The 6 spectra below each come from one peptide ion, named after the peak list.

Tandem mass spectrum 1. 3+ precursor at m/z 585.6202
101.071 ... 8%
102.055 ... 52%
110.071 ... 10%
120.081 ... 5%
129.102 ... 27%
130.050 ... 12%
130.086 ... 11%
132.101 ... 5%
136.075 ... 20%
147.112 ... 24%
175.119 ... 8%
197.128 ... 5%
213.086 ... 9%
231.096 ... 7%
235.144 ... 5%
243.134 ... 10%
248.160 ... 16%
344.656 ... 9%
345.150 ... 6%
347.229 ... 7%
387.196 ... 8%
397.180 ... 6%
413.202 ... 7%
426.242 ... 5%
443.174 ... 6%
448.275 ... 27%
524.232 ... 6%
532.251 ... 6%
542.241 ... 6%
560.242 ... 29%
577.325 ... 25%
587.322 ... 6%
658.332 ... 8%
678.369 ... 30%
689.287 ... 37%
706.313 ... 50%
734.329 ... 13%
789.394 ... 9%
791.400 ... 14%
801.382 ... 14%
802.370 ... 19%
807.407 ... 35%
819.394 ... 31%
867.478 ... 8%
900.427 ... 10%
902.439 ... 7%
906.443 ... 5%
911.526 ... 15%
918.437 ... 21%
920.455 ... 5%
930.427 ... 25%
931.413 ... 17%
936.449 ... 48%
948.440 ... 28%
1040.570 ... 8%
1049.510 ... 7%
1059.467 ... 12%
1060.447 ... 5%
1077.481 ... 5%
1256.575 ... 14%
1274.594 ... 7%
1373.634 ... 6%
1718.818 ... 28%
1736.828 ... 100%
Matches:
1. QERYEIEETETVTK (very high, 99%)
Mass error: +1.0 ppm
Fragment annotation:
101.071 ... 8% a1
102.055 ... 52% imm(E)
110.071 ... 10% n/a
120.081 ... 5% n/a
129.102 ... 27% y1-H2O
130.050 ... 12% n/a
130.086 ... 11% y1-NH3
132.101 ... 5% n/a
136.075 ... 20% imm(Y)
147.112 ... 24% y1
175.119 ... 8% n/a
197.128 ... 5% n/a
213.086 ... 9% int. ET-H2O
231.096 ... 7% int. ET
235.144 ... 5% n/a
243.134 ... 10% int. EI
248.160 ... 16% y2
344.656 ... 9% b5-H2O(2+)
345.150 ... 6% b5-NH3(2+)
347.229 ... 7% y3
387.196 ... 8% n/a
397.180 ... 6% b3-NH3
413.202 ... 7% n/a
426.242 ... 5% n/a
443.174 ... 6% n/a
448.275 ... 27% y4
524.232 ... 6% n/a
532.251 ... 6% n/a
542.241 ... 6% n/a
560.242 ... 29% b4-NH3
577.325 ... 25% n/a
587.322 ... 6% n/a
658.332 ... 8% n/a
678.369 ... 30% y6
689.287 ... 37% b5-NH3
706.313 ... 50% b5
734.329 ... 13% n/a
789.394 ... 9% y7-H2O
791.400 ... 14% a6
801.382 ... 14% b6-H2O
802.370 ... 19% b6-NH3
807.407 ... 35% y7
819.394 ... 31% b6
867.478 ... 8% n/a
900.427 ... 10% n/a
902.439 ... 7% n/a
906.443 ... 5% n/a
911.526 ... 15% n/a
918.437 ... 21% y8-H2O
920.455 ... 5% n/a
930.427 ... 25% b7-H2O
931.413 ... 17% b7-NH3
936.449 ... 48% y8
948.440 ... 28% b7
1040.570 ... 8% n/a
1049.510 ... 7% n/a
1059.467 ... 12% b8-H2O
1060.447 ... 5% b8-NH3
1077.481 ... 5% b8
1256.575 ... 14% n/a
1274.594 ... 7% n/a
1373.634 ... 6% n/a
1718.818 ... 28% n/a
1736.828 ... 100% n/a

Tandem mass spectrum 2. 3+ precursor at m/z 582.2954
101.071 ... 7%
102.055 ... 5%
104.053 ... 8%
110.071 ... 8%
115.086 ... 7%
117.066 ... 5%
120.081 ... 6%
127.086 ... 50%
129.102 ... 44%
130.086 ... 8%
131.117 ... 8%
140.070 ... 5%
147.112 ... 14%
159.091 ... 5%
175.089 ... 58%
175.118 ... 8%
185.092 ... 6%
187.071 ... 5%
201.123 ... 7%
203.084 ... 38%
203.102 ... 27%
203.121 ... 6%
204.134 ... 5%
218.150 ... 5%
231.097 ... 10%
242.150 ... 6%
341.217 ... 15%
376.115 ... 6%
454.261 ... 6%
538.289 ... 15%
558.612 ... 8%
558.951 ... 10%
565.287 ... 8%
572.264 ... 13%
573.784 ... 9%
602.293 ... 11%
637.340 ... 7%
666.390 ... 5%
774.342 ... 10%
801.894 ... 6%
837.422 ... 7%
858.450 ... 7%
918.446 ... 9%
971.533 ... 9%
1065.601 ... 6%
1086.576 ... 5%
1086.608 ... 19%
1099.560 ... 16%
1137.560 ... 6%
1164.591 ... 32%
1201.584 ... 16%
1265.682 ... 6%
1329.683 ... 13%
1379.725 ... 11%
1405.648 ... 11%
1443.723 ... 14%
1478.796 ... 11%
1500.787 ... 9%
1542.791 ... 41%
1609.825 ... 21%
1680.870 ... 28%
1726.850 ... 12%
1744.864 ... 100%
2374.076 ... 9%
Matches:
1. AMVNKDDIQKM[Oxidation]NPPK (very high, 99%)
Mass error: -0.2 ppm
Fragment annotation:
101.071 ... 7% imm(Q)
102.055 ... 5% n/a
104.053 ... 8% imm(M)
110.071 ... 8% n/a
115.086 ... 7% n/a
117.066 ... 5% n/a
120.081 ... 6% n/a
127.086 ... 50% n/a
129.102 ... 44% y1-H2O
130.086 ... 8% y1-NH3
131.117 ... 8% n/a
140.070 ... 5% n/a
147.112 ... 14% y1
159.091 ... 5% n/a
175.089 ... 58% a2
175.118 ... 8% n/a
185.092 ... 6% n/a
187.071 ... 5% n/a
201.123 ... 7% n/a
203.084 ... 38% b2
203.102 ... 27% n/a
203.121 ... 6% n/a
204.134 ... 5% n/a
218.150 ... 5% n/a
231.097 ... 10% n/a
242.150 ... 6% n/a
341.217 ... 15% y3
376.115 ... 6% n/a
454.261 ... 6% n/a
538.289 ... 15% n/a
558.612 ... 8% y14(3+)
558.951 ... 10% y14(3+) iso1
565.287 ... 8% n/a
572.264 ... 13% n/a
573.784 ... 9% n/a
602.293 ... 11% y5
637.340 ... 7% n/a
666.390 ... 5% y6-CH4SO
774.342 ... 10% b7
801.894 ... 6% n/a
837.422 ... 7% y14(2+)
858.450 ... 7% y7
918.446 ... 9% n/a
971.533 ... 9% y8
1065.601 ... 6% n/a
1086.576 ... 5% n/a
1086.608 ... 19% n/a
1099.560 ... 16% n/a
1137.560 ... 6% n/a
1164.591 ... 32% n/a
1201.584 ... 16% y10
1265.682 ... 6% y11-CH4SO
1329.683 ... 13% y11
1379.725 ... 11% y12-CH4SO
1405.648 ... 11% n/a
1443.723 ... 14% y12
1478.796 ... 11% y13-CH4SO
1500.787 ... 9% n/a
1542.791 ... 41% y13
1609.825 ... 21% y14-CH4SO
1680.870 ... 28% n/a
1726.850 ... 12% n/a
1744.864 ... 100% prec
2374.076 ... 9% n/a

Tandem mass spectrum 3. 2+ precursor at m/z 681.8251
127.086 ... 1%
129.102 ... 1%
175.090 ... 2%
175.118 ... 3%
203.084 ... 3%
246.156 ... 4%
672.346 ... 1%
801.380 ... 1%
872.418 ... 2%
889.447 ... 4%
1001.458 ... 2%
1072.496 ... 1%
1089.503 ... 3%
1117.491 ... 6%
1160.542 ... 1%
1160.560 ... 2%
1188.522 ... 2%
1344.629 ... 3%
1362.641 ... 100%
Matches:
1. AMAAEAEASREAR (high, 90%)
Mass error: -0.1 ppm
Fragment annotation:
127.086 ... 1% n/a
129.102 ... 1% n/a
175.090 ... 2% a2
175.118 ... 3% y1
203.084 ... 3% b2
246.156 ... 4% y2
672.346 ... 1% y6-NH3
801.380 ... 1% y7-NH3
872.418 ... 2% y8-NH3
889.447 ... 4% y8
1001.458 ... 2% y9-NH3
1072.496 ... 1% y10-NH3
1089.503 ... 3% a11
1117.491 ... 6% b11
1160.542 ... 1% n/a
1160.560 ... 2% y11
1188.522 ... 2% b12
1344.629 ... 3% n/a
1362.641 ... 100% prec

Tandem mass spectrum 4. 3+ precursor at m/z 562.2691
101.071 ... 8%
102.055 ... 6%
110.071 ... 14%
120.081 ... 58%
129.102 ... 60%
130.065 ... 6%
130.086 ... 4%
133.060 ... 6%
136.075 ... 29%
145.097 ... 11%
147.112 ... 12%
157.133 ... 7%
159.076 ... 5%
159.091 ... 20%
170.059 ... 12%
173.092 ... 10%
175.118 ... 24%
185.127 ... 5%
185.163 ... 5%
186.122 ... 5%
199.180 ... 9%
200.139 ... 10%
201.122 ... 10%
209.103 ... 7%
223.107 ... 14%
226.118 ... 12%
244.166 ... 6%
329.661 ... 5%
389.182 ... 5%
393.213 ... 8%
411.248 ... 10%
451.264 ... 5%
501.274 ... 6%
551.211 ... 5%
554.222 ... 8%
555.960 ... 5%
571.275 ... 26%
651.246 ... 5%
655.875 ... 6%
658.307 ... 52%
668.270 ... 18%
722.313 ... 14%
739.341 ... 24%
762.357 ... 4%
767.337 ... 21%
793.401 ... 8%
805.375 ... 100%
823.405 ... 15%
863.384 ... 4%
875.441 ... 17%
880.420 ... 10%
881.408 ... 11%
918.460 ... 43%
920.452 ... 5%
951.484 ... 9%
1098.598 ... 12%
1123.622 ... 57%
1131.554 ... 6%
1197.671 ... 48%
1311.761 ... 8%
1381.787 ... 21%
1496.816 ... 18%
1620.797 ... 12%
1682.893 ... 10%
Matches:
1. DKYM[Oxidation]NVLFSC[Carbamidomethyl]HVR (very high, 98%)
Mass error: -0.4 ppm
Fragment annotation:
101.071 ... 8% n/a
102.055 ... 6% n/a
110.071 ... 14% imm(H)
120.081 ... 58% imm(F)
129.102 ... 60% n/a
130.065 ... 6% n/a
130.086 ... 4% n/a
133.060 ... 6% n/a
136.075 ... 29% imm(Y)
145.097 ... 11% n/a
147.112 ... 12% n/a
157.133 ... 7% n/a
159.076 ... 5% n/a
159.091 ... 20% n/a
170.059 ... 12% n/a
173.092 ... 10% n/a
175.118 ... 24% y1
185.127 ... 5% n/a
185.163 ... 5% n/a
186.122 ... 5% n/a
199.180 ... 9% n/a
200.139 ... 10% n/a
201.122 ... 10% n/a
209.103 ... 7% n/a
223.107 ... 14% n/a
226.118 ... 12% b2-H2O
244.166 ... 6% n/a
329.661 ... 5% y5(2+)
389.182 ... 5% b3-H2O
393.213 ... 8% n/a
411.248 ... 10% y3
451.264 ... 5% n/a
501.274 ... 6% n/a
551.211 ... 5% n/a
554.222 ... 8% b4
555.960 ... 5% n/a
571.275 ... 26% y4
651.246 ... 5% b5-NH3
655.875 ... 6% n/a
658.307 ... 52% y5
668.270 ... 18% b5
722.313 ... 14% n/a
739.341 ... 24% a6
762.357 ... 4% n/a
767.337 ... 21% b6
793.401 ... 8% n/a
805.375 ... 100% y6
823.405 ... 15% n/a
863.384 ... 4% n/a
875.441 ... 17% n/a
880.420 ... 10% b7
881.408 ... 11% n/a
918.460 ... 43% y7
920.452 ... 5% n/a
951.484 ... 9% n/a
1098.598 ... 12% n/a
1123.622 ... 57% n/a
1131.554 ... 6% n/a
1197.671 ... 48% n/a
1311.761 ... 8% n/a
1381.787 ... 21% n/a
1496.816 ... 18% n/a
1620.797 ... 12% n/a
1682.893 ... 10% n/a

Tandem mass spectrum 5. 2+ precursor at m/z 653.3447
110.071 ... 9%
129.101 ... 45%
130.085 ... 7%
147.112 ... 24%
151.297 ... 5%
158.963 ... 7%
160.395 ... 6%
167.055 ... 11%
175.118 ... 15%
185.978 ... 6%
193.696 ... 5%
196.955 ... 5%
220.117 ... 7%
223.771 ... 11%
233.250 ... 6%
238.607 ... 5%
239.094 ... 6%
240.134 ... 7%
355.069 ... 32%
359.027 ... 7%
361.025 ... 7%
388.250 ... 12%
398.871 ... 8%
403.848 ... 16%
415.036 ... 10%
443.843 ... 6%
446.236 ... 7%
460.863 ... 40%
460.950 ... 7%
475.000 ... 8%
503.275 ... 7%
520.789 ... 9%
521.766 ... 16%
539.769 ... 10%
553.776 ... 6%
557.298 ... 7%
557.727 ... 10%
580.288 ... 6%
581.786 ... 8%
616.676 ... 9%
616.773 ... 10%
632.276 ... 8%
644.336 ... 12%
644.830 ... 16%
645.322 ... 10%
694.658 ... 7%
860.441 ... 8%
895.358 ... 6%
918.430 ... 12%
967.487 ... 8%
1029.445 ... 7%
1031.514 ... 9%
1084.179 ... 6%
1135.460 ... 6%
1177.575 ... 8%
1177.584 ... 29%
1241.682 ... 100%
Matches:
1. KAM[Oxidation]VNKDDIQK (very high, 99%)
Mass error: -0.8 ppm
Fragment annotation:
110.071 ... 9% n/a
129.101 ... 45% y1-H2O
130.085 ... 7% y1-NH3
147.112 ... 24% y1
151.297 ... 5% n/a
158.963 ... 7% n/a
160.395 ... 6% n/a
167.055 ... 11% n/a
175.118 ... 15% n/a
185.978 ... 6% n/a
193.696 ... 5% n/a
196.955 ... 5% n/a
220.117 ... 7% n/a
223.771 ... 11% n/a
233.250 ... 6% n/a
238.607 ... 5% n/a
239.094 ... 6% n/a
240.134 ... 7% n/a
355.069 ... 32% n/a
359.027 ... 7% n/a
361.025 ... 7% n/a
388.250 ... 12% y3
398.871 ... 8% n/a
403.848 ... 16% n/a
415.036 ... 10% n/a
443.843 ... 6% n/a
446.236 ... 7% b4
460.863 ... 40% n/a
460.950 ... 7% n/a
475.000 ... 8% n/a
503.275 ... 7% y4
520.789 ... 9% n/a
521.766 ... 16% n/a
539.769 ... 10% n/a
553.776 ... 6% y9(2+)
557.298 ... 7% n/a
557.727 ... 10% n/a
580.288 ... 6% b10(2+)
581.786 ... 8% n/a
616.676 ... 9% n/a
616.773 ... 10% n/a
632.276 ... 8% n/a
644.336 ... 12% prec-H2O(2+)
644.830 ... 16% prec-NH3(2+)
645.322 ... 10% n/a
694.658 ... 7% n/a
860.441 ... 8% y7
895.358 ... 6% n/a
918.430 ... 12% b8
967.487 ... 8% n/a
1029.445 ... 7% n/a
1031.514 ... 9% b9
1084.179 ... 6% n/a
1135.460 ... 6% n/a
1177.575 ... 8% n/a
1177.584 ... 29% y10
1241.682 ... 100% n/a

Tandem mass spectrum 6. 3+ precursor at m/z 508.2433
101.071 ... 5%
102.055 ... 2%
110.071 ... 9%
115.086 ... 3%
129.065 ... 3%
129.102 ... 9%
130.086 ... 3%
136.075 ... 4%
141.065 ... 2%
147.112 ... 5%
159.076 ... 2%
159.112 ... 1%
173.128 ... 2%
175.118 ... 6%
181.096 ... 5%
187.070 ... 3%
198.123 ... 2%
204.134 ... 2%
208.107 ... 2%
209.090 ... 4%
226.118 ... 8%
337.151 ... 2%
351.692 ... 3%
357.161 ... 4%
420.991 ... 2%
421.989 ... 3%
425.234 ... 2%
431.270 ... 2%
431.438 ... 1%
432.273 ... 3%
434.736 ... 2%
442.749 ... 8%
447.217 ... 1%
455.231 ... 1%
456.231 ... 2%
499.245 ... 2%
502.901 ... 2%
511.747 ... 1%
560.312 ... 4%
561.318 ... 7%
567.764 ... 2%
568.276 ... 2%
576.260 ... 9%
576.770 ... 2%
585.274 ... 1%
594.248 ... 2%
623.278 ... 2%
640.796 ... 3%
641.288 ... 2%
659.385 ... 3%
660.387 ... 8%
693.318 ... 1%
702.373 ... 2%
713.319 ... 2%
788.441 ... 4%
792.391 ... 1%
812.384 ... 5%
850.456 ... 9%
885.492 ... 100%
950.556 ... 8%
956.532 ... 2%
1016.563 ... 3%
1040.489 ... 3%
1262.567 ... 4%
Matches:
1. QPQEEVVHEDQGK (very high, 99%)
Mass error: +1.4 ppm
Fragment annotation:
101.071 ... 5% a1
102.055 ... 2% imm(E)
110.071 ... 9% imm(H)
115.086 ... 3% n/a
129.065 ... 3% n/a
129.102 ... 9% y1-H2O
130.086 ... 3% y1-NH3
136.075 ... 4% n/a
141.065 ... 2% n/a
147.112 ... 5% y1
159.076 ... 2% n/a
159.112 ... 1% n/a
173.128 ... 2% n/a
175.118 ... 6% n/a
181.096 ... 5% n/a
187.070 ... 3% n/a
198.123 ... 2% a2
204.134 ... 2% y2
208.107 ... 2% b2-H2O
209.090 ... 4% b2-NH3
226.118 ... 8% b2
337.151 ... 2% b3-NH3
351.692 ... 3% n/a
357.161 ... 4% y6(2+)
420.991 ... 2% n/a
421.989 ... 3% n/a
425.234 ... 2% n/a
431.270 ... 2% n/a
431.438 ... 1% n/a
432.273 ... 3% n/a
434.736 ... 2% n/a
442.749 ... 8% n/a
447.217 ... 1% y4
455.231 ... 1% n/a
456.231 ... 2% y8(2+)
499.245 ... 2% n/a
502.901 ... 2% n/a
511.747 ... 1% y9-H2O(2+)
560.312 ... 4% n/a
561.318 ... 7% n/a
567.764 ... 2% n/a
568.276 ... 2% n/a
576.260 ... 9% y5
576.770 ... 2% n/a
585.274 ... 1% y10(2+)
594.248 ... 2% b5-H2O
623.278 ... 2% n/a
640.796 ... 3% y11-NH3(2+)
641.288 ... 2% n/a
659.385 ... 3% n/a
660.387 ... 8% n/a
693.318 ... 1% b6-H2O
702.373 ... 2% n/a
713.319 ... 2% y6
788.441 ... 4% n/a
792.391 ... 1% b7-H2O
812.384 ... 5% y7
850.456 ... 9% n/a
885.492 ... 100% n/a
950.556 ... 8% n/a
956.532 ... 2% n/a
1016.563 ... 3% n/a
1040.489 ... 3% y9
1262.567 ... 4% n/a

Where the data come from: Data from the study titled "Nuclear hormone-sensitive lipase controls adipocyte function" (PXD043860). The biological material was derived from Homo sapiens. Proteolytic enzyme: trypsin. Instrument | Q Exactive. Note that fragments of known charge are reported as if singly charged.